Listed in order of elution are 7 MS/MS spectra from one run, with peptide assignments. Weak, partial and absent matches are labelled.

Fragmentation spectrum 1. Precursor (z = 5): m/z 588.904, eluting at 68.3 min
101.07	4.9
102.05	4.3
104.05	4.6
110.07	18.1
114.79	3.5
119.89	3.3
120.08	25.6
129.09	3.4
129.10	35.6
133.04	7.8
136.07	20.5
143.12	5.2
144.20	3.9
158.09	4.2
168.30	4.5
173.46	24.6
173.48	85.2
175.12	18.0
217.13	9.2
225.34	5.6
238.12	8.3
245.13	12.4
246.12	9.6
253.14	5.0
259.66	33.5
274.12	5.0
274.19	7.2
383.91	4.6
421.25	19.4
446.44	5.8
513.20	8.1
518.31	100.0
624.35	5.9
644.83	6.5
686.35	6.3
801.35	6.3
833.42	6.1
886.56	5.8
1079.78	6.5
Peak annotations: 175.12 y1 +R; 274.19 y2 +V; 421.25 y3 +F; 518.31 y4 +P; 259.66 y4++; 644.83 b11++; 833.42 b14++ +TLY; 158.09 y1-NH3; 686.35 b12-H2O++; 217.13 int(PF-CO); 245.13 int(PF); 246.12 int(C[Carbamidomethyl]I-CO); 274.12 int(C[Carbamidomethyl]I); 101.07 Q immonium; 102.05 E immonium; 110.07 H immonium; 120.08 F immonium; 133.04 C(cam) immonium; 136.07 Y immonium
Peptide call: KC[Carbamidomethyl]IGGVIFFHETLYQKDDNGVPFVR selected as M+1
Conf.: 85%
Next best: something else - 15%

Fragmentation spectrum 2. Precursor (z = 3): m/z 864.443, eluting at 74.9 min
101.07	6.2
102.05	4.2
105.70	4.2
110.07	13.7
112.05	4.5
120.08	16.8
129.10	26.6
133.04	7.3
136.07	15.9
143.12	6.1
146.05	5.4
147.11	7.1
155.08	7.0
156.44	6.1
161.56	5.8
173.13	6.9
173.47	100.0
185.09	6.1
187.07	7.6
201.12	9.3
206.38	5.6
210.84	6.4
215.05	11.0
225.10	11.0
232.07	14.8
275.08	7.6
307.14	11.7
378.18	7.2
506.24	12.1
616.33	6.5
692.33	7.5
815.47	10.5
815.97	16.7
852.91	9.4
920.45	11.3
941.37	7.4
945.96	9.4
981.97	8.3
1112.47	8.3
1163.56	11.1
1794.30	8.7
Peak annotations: 147.11 y1 +K; 307.14 y2 +C[Carbamidomethyl]; 378.18 y3 +A; 506.24 y4 +Q; 920.45 y8; 1163.56 y11 +GSV; 232.07 b2 +AC[Carbamidomethyl]; 129.10 y1-H2O; 101.07 Q immonium; 102.05 E immonium; 133.04 C(cam) immonium
Peptide call: AC[Carbamidomethyl]NC[Carbamidomethyl]LLLKVNQIGSVTEAIQAC[Carbamidomethyl]K selected as M+1
Conf.: 80%
Next best: something else - 20%

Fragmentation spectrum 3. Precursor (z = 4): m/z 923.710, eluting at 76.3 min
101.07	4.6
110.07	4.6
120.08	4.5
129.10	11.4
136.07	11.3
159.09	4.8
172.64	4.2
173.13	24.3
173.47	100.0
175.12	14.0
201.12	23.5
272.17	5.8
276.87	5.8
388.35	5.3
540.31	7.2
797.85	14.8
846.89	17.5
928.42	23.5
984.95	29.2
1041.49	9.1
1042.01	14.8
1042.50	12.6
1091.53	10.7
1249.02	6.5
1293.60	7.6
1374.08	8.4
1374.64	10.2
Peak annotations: 175.12 y1 +R; 846.89 y15++; 928.42 y16++ +Y; 984.95 y17++ +I; 1041.49 y18++ +I; 201.12 b2 +TV; 173.13 a2; 101.07 Q immonium; 136.07 Y immonium
Peptide call: TVISQSLSKYSNSDVIIYVGC[Carbamidomethyl]GERGNEMSEVLR selected as M+1
Conf.: 60%
Next best: something else - 40%

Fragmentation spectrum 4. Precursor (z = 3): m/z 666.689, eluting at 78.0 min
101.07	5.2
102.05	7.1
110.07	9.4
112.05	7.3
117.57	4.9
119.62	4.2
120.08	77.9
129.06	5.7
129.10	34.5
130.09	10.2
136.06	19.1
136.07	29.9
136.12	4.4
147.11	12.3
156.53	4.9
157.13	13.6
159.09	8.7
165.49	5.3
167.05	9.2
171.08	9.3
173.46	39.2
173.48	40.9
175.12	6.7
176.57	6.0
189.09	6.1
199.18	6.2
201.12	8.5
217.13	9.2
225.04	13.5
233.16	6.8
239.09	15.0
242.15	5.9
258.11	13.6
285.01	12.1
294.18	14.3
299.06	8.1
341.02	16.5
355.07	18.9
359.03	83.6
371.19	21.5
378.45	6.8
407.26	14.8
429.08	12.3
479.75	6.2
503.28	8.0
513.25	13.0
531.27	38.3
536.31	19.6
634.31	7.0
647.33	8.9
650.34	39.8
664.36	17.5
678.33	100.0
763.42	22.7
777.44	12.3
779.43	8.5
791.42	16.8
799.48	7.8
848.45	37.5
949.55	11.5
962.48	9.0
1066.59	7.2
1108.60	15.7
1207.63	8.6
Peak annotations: 147.11 y1 +K; 294.18 y2 +F; 407.26 y3 +L; 536.31 y4 +E; 664.36 y5 +Q; 777.44 y6 +I; 1207.63 y11; 129.10 y1-H2O; 130.09 y1-NH3; 647.33 y5-NH3; 371.19 int(IQE); 101.07 Q immonium; 102.05 E immonium; 120.08 F immonium
Peptide call: KMAVTFIGNSTAIQELFK
Conf.: 90%

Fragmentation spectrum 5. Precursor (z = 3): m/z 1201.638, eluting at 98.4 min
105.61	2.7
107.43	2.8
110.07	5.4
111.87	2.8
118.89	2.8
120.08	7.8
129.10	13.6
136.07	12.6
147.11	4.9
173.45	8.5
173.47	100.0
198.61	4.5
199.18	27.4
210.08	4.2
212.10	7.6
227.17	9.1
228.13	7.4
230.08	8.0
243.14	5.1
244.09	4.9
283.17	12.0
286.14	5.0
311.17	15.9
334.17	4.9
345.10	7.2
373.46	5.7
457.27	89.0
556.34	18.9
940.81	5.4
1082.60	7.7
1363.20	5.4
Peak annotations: 147.11 y1 +K; 457.27 y5; 556.34 y6 +V; 227.17 b2 +II; 129.10 y1-H2O; 199.18 a2; 212.10 int(PGG); 228.13 int(IN); 230.08 int(ND); 244.09 int(DQ); 286.14 int(ADV); 311.17 int(VPGG); 345.10 int(NDD); 136.07 Y immonium
Peptide call: IINDDQSLYADVYLEDGLIKQIGENLIVPGGVK selected as M+1
Conf.: 50%
Next best: IIN[Deamidated]DDQSLYADVYLEDGLIKQIGENLIVPGGVK - 5%; something else - 45%
Either deamidation, or the instrument picked a heavier isotope.

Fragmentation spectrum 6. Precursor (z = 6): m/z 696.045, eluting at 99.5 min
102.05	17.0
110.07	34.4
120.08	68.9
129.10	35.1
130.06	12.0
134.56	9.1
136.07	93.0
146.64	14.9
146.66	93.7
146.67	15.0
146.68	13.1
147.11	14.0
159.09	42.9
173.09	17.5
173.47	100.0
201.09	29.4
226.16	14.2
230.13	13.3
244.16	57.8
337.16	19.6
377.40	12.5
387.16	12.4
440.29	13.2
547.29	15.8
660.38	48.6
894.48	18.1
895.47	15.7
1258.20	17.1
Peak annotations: 147.11 y1 +K; 244.16 y2 +P; 440.29 y4 +PV; 1258.20 y23++; 337.16 b4; 547.29 b6 +PI; 660.38 b7 +L; 894.48 b9 +YA; 129.10 y1-H2O; 173.09 int(AE-CO); 201.09 int(AE); 102.05 E immonium; 110.07 H immonium; 120.08 F immonium; 136.07 Y immonium; 159.09 W immonium
Peptide call: GHAAPILYAVWAEAGFLAEAELLNLRKISSDLDGHPVPK selected as M+2
Conf.: 60%
Next best: something else - 40%

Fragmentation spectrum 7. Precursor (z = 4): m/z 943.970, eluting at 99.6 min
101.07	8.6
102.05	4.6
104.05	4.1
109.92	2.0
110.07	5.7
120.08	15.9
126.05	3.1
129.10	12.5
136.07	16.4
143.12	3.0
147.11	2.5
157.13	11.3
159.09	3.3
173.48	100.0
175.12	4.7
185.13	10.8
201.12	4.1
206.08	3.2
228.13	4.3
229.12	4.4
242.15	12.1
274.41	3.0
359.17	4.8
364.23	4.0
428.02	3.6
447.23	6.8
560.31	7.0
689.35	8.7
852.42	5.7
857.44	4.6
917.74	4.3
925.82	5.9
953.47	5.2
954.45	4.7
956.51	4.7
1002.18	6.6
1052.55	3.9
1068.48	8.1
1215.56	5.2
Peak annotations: 175.12 y1 +R; 447.23 y5; 560.31 y6 +L; 689.35 y7 +E; 852.42 y8 +Y; 953.47 y9 +T; 185.13 b2 +AL; 157.13 a2; 101.07 Q immonium; 102.05 E immonium; 104.05 M immonium; 120.08 F immonium; 136.07 Y immonium
Peptide call: ALLQMVQQFAVDFEKRIEGSGDQIDTYELSGGAR selected as M+1
Conf.: 25%
Next best: ALLQMVQ[Deamidated]QFAVDFEKRIEGSGDQIDTYELSGGAR - 10%; ALLQMVQQ[Deamidated]FAVDFEKRIEGSGDQIDTYELSGGAR - 10%; ALLQ[Deamidated]MVQQFAVDFEKRIEGSGDQIDTYELSGGAR - 10%; something else - 45%
Either deamidation, or the instrument picked a heavier isotope.

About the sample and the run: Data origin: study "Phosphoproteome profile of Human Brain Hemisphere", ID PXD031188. The sample material stems from Homo sapiens. Conditions of this sample: material: brain, cerebellar vermis; hemisphere: left; extract: TiO2 phosphopeptide enrichment. Proteins were digested with trypsin. Fragmentation was carried out by HCD, with Orbitrap Fusion as the instrument.